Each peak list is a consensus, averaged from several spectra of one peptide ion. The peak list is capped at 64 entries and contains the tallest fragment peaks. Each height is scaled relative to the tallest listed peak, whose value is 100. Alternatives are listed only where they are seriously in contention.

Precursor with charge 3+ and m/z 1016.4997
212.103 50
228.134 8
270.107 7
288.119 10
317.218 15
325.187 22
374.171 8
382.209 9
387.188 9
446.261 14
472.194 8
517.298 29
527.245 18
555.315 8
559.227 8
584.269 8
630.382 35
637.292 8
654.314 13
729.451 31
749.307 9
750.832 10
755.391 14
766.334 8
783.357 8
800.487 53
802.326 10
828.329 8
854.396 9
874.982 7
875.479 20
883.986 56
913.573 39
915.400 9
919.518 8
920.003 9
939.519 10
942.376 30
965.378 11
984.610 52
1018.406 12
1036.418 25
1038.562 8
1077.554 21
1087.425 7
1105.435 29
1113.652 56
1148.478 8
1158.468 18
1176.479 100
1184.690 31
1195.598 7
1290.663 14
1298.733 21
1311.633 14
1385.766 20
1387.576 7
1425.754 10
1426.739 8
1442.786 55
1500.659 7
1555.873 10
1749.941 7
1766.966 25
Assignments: 317.218 y3 +LGK, 446.261 y4 +E, 1290.663 y11-18, 472.194 b9-17^2
Interpretation: GN(+0.98)YHSVSITIN(+0.98)ATHIEQVETLYEELGK (tentative, 55%); alternatively LWVASTDYTGEMAVSDEILKRAADSYR (doubtful, 15%)

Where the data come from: Organism: Escherichia coli. Fragmentation: HCD.